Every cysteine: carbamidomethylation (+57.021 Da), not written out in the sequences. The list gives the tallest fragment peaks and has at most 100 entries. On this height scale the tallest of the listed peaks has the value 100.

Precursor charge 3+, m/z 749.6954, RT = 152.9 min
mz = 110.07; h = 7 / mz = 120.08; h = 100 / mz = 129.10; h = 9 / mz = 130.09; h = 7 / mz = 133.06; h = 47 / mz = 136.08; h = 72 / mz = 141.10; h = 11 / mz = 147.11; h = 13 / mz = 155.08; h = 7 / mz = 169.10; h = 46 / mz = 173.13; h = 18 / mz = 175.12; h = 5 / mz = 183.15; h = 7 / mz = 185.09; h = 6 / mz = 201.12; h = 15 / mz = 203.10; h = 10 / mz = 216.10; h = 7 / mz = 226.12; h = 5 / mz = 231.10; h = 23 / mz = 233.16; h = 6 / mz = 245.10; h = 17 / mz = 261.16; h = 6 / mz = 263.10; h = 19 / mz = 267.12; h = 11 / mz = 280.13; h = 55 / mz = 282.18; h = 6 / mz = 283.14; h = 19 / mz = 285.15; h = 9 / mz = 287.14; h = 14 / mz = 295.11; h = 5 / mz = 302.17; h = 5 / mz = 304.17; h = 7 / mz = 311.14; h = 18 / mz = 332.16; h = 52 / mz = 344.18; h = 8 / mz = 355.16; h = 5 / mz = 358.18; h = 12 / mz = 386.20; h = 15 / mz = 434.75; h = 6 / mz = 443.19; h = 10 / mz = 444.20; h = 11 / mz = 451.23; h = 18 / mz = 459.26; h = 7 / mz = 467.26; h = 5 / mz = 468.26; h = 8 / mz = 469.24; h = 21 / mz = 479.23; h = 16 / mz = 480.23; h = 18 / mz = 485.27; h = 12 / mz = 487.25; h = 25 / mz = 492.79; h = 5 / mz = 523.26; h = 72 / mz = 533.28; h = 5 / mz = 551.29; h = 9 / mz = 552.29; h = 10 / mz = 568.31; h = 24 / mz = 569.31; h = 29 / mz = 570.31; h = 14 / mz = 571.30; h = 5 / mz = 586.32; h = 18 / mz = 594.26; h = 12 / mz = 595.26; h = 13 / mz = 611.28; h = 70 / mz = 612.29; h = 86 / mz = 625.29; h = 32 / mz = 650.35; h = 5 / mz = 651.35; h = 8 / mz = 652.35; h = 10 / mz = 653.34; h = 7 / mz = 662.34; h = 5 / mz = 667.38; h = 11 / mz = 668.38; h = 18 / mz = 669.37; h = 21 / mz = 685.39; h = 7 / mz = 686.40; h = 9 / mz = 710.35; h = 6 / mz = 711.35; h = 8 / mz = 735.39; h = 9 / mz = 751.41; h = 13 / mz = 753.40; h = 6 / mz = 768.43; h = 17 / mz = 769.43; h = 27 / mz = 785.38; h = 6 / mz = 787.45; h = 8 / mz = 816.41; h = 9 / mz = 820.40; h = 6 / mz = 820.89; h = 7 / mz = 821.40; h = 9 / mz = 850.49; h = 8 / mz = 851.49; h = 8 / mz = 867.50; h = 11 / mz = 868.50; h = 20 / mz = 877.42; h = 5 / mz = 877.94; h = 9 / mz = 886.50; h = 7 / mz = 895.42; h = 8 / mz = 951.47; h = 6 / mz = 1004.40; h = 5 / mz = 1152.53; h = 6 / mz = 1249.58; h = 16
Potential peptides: {"MYFTQTLLPGAECSSSEVVK": "90%"}
Modified residues: only the fixed ones; Calculated mass: 2246.0599 Da; Mass error: +2.0 ppm; Intensity explained: 19%; Protein match: DNA mismatch repair protein MLH1 (MLH1, A0A1D5P146); Organism: Gallus gallus; Neutral mass: 2246.064 Da; Residues the ladder does not order: M1-Y2, F3-L8, G10-E12, S14-E17
Peak identities: 147.11 [y1 +K], 173.13 [y3++ +VV], 735.39 [y7], 895.42 [y8 +C], 1152.53 [y11 +GAE], 1249.58 [y12 +P], 625.29 [y12++], 295.11 [b2 +MY], 129.10 [y1-H2O], 130.09 [y1-NH3], 877.42 [y8-H2O], 267.12 [a2], 120.08 [Imm-F], 136.08 [Imm-Y]

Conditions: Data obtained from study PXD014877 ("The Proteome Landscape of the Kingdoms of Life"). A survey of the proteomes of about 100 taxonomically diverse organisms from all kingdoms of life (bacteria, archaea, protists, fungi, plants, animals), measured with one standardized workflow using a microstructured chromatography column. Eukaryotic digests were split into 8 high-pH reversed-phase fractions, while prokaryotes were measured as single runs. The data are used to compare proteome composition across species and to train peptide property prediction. Conditions of this sample: organism: Gallus gallus; fraction: high-pH fraction 7. The enzyme used for digestion was trypsin. The peptide ions were fragmented by HCD; the mass spectrometer was Q Exactive.